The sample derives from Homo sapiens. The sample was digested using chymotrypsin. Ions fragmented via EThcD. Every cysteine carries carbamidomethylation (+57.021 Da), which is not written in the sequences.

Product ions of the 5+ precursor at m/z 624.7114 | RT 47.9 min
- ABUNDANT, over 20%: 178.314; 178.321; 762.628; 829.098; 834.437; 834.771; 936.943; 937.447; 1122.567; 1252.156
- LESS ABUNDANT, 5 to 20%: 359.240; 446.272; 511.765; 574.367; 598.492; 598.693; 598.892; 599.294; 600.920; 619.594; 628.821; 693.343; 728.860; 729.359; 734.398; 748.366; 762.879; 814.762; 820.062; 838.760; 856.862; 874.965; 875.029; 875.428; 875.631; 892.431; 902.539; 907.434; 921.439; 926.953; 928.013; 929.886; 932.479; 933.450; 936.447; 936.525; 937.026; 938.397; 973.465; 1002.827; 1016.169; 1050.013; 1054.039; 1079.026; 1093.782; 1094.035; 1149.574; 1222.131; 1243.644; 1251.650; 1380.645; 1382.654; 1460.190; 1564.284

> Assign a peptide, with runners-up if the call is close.
GKVGSKCCKHPEAKRMPCAEDYLSVVL - firm

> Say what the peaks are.
c4 at 359.24, c5 at 446.27, c9 2+ at 511.77, c6 at 574.37, c11 2+ at 628.82, c12 2+ at 693.34, c13 2+ at 728.86, c13 2+ isotope at 729.36, c7 at 734.40, z22 3+ at 892.43, c23 3+ at 907.43, z23 3+ at 921.44, c24 3+ at 936.45, z25 3+ at 973.47, z26 3+ at 1016.17, z18 2+ at 1050.01